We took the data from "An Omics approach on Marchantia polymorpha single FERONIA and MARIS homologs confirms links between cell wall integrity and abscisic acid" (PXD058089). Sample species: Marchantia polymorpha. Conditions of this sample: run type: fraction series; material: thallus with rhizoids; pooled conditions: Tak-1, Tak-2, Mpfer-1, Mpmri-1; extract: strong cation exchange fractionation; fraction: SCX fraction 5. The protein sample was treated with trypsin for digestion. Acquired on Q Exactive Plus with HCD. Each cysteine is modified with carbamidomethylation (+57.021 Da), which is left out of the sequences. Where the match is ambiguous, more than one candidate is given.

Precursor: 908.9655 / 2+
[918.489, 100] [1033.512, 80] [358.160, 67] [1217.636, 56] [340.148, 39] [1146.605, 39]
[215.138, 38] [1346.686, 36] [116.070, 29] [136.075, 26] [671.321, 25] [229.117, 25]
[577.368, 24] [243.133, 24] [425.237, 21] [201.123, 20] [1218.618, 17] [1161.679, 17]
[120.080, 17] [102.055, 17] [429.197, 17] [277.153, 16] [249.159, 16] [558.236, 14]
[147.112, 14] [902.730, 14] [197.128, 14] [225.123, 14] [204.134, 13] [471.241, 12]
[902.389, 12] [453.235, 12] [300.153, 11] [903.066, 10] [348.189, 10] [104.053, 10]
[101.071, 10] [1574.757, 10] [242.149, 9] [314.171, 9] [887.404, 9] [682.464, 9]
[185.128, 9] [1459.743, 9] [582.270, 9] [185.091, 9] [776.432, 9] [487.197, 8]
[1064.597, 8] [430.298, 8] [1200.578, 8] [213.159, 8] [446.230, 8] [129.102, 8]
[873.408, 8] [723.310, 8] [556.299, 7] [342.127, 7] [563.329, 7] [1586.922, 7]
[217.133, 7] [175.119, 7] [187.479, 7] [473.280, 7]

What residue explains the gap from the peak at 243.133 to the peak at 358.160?
That is a gap of 115.027, so it matches aspartate (D) (residue mass 115.027).

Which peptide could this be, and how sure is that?
EIDIEAIDPEDFGLIK (prob. 99%)

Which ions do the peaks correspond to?
147.112 y1 | 430.298 y4 | 577.368 y5 | 918.489 y8 | 1033.512 y9 | 1146.605 y10 | 1217.636 y11 | 1346.686 y12 | 1459.743 y13 | 243.133 b2 | 358.160 b3 | 471.241 b4 | 671.321 b6 | 129.102 y1-H2O | 225.123 b2-H2O | 340.148 b3-H2O | 453.235 b4-H2O | 582.270 b5-H2O | 102.055 a1 | 215.138 a2 | 185.128 internal AI | 201.123 internal ID-CO | 229.117 internal ID | 300.153 internal AID | 314.171 internal IEA | 342.127 internal DPE | 429.197 internal DIEA | 120.080 imm(F)

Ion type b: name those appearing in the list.
b2, b3, b4 and b6.

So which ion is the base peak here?
mz=918.489; ion=y8; description=the last 8 residues (PEDFGLIK), charge 1+

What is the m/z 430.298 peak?
That's y4 at m/z 430.298, in other words the last 4 residues (GLIK), charge 1+.